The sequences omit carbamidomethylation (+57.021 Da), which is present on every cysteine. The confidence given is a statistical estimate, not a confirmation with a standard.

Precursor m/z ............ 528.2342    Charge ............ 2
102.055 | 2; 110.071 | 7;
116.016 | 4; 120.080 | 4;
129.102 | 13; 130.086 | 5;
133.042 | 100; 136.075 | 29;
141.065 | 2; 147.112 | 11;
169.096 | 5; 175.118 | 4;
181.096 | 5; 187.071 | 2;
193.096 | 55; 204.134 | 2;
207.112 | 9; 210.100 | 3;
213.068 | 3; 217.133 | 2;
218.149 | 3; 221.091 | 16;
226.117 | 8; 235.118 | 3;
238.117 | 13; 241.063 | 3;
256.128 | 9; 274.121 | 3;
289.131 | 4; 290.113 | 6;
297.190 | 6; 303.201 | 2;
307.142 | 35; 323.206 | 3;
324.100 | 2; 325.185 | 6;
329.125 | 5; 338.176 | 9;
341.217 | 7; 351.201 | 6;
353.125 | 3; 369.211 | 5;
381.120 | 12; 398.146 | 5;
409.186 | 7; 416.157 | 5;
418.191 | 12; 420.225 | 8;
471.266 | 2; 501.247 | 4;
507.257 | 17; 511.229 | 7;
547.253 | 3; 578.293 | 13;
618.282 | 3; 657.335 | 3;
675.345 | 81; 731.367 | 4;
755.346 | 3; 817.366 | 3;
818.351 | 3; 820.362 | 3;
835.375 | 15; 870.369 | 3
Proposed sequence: GYCPASICK
Reliability: 0.99
PTMs: only the fixed ones
Molecular formula: C44H70N12O14S2
Bond coverage: 7 of 8
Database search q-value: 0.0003
From protein: Uncharacterized protein LOC116290838 (LOC116290838, A0A6P8HMD9)
Position in protein: 275-283
Termini: one end was not made by the enzyme
Order not shown by the fragments: G1-Y2
Annotation: 129.102 y1-H2O | 130.086 y1-NH3 | 133.042 immonium C(cam) | 136.075 immonium Y | 147.112 y1 | 169.096 PA internal | 193.096 a2 | 221.091 b2 | 238.117 PAS-H2O internal | 256.128 PAS internal | 274.121 IC internal | 289.131 y2-H2O | 290.113 y2-NH3 | 307.142 y2 | 324.100 YC internal | 329.125 CPA internal | 338.176 y6++ | 353.125 a3 | 369.211 PASI internal | 381.120 b3 | 409.186 y7-H2O++ | 416.157 CPAS internal | 418.191 y7++ | 420.225 y3 | 507.257 y4 | 578.293 y5 | 657.335 y6-H2O | 675.345 y6 | 817.366 y7-H2O | 818.351 y7-NH3 | 835.375 y7

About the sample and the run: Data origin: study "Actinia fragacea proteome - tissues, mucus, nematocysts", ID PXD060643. Source species: Actinia fragacea. Recorded for this sample: extract: SDT buffer protein extract, trypsin digest. Enzyme used for proteolysis: trypsin. Note that the data were acquired on Q Exactive HF with HCD fragmentation.